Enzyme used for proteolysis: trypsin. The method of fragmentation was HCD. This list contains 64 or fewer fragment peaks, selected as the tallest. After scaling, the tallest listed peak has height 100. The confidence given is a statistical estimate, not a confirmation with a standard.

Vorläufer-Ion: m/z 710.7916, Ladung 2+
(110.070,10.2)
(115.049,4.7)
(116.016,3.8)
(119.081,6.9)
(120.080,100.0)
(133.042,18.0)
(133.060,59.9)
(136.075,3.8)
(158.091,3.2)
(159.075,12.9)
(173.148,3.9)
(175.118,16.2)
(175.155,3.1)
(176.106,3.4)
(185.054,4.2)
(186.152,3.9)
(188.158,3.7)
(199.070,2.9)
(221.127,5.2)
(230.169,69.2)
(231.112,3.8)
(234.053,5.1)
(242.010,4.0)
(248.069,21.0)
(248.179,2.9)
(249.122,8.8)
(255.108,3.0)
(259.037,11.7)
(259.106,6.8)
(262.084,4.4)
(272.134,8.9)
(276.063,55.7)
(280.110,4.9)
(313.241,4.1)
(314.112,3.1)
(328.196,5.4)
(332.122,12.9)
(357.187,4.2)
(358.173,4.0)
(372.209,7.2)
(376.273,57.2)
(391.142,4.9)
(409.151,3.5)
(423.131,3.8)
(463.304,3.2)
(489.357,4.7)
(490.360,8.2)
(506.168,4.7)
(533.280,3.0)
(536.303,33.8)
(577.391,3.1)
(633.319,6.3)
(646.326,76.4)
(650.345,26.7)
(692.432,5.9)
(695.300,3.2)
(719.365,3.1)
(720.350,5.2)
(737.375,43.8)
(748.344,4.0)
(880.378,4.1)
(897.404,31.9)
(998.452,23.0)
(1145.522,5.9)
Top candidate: DC(cam)FTC(cam)SNC(cam)K(tmt)
Estimated confidence: firm
Formula: C53[13C]4H90N15[15N]O20S3; Bonds covered: 7 of 8
Marked peaks:
(110.070,10.2) "unknown"
(115.049,4.7) "unknown"
(116.016,3.8) "unknown"
(119.081,6.9) "unknown"
(120.080,100.0) "imm F"
(133.042,18.0) "imm C(cam)"
(133.060,59.9) "unknown"
(136.075,3.8) "unknown"
(158.091,3.2) "unknown"
(159.075,12.9) "unknown"
(173.148,3.9) "unknown"
(175.118,16.2) "unknown"
(175.155,3.1) "unknown"
(176.106,3.4) "unknown"
(185.054,4.2) "unknown"
(186.152,3.9) "unknown"
(188.158,3.7) "unknown"
(199.070,2.9) "unknown"
(221.127,5.2) "int FT-CO"
(230.169,69.2) "cleaved tag"
(231.112,3.8) "int FT-H2O"
(234.053,5.1) "unknown"
(242.010,4.0) "unknown"
(248.069,21.0) "a2"
(248.179,2.9) "unknown"
(249.122,8.8) "int FT"
(255.108,3.0) "unknown"
(259.037,11.7) "unknown"
(259.106,6.8) "unknown"
(262.084,4.4) "int TC(cam)"
(272.134,8.9) "unknown"
(276.063,55.7) "b2"
(280.110,4.9) "unknown"
(313.241,4.1) "unknown"
(314.112,3.1) "unknown"
(328.196,5.4) "unknown"
(332.122,12.9) "unknown"
(357.187,4.2) "unknown"
(358.173,4.0) "unknown"
(372.209,7.2) "unknown"
(376.273,57.2) "y1"
(391.142,4.9) "int C(cam)FT-H2O"
(409.151,3.5) "int C(cam)FT"
(423.131,3.8) "b3"
(463.304,3.2) "unknown"
(489.357,4.7) "unknown"
(490.360,8.2) "unknown"
(506.168,4.7) "b4-H2O"
(533.280,3.0) "unknown"
(536.303,33.8) "y2"
(577.391,3.1) "unknown"
(633.319,6.3) "y3-NH3"
(646.326,76.4) "unknown"
(650.345,26.7) "y3"
(692.432,5.9) "unknown"
(695.300,3.2) "unknown"
(719.365,3.1) "y4-H2O"
(720.350,5.2) "y4-NH3"
(737.375,43.8) "y4"
(748.344,4.0) "unknown"
(880.378,4.1) "y5-NH3"
(897.404,31.9) "y5"
(998.452,23.0) "y6"
(1145.522,5.9) "y7"